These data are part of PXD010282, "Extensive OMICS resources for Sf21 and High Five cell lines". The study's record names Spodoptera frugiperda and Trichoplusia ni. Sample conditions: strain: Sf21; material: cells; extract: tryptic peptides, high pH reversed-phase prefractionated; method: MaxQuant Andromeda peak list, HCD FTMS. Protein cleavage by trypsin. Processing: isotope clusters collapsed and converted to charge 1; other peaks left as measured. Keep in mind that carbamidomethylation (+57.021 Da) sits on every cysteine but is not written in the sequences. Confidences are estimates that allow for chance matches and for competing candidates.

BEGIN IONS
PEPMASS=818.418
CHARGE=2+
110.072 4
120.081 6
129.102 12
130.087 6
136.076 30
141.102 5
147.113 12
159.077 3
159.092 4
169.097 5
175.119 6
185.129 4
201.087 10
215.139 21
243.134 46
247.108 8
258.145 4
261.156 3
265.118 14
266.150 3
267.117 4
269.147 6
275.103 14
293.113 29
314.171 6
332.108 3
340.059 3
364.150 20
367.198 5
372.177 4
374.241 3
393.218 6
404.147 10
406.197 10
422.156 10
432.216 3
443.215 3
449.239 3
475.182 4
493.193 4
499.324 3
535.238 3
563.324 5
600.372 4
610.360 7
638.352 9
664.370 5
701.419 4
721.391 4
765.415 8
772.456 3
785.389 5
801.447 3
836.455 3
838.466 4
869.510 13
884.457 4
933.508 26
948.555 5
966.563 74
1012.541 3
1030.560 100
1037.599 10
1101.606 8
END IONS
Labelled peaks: {"129.10": "y1-H2O", "130.09": "y1-NH3", "136.08": "immonium Y", "141.10": "internal-AP-CO", "147.11": "y1", "159.08": "internal-TG", "169.10": "internal-AP", "201.09": "internal-EA", "215.14": "a2", "243.13": "b2", "265.12": "internal-EY-CO", "266.15": "internal-APP", "275.10": "internal-EY-H2O", "293.11": "internal-EY", "364.15": "internal-YEA", "367.20": "internal-PPAT", "393.22": "y3", "404.15": "internal-EYE-H2O", "406.20": "b3", "422.16": "internal-EYE", "493.19": "internal-EYEA", "499.32": "y5-CH4SO", "535.24": "b4", "563.32": "y5", "600.37": "y6-CH4SO", "664.37": "y6", "701.42": "y7-CH4SO", "765.42": "y7", "772.46": "y8-CH4SO", "836.46": "y8", "869.51": "y9-CH4SO", "933.51": "y9", "966.56": "y10-CH4SO", "1012.54": "y10-H2O", "1030.56": "y10", "1037.60": "y11-CH4SO", "1101.61": "y11"}
Peptide call: IEYEAPPATTGIM(+15.99)VK
Certainty: 99%
Modifications: oxidation on M13
Intensity explained: 82%
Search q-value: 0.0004
Stretches of unproven order: I1-E2, G11-I12, M13-V14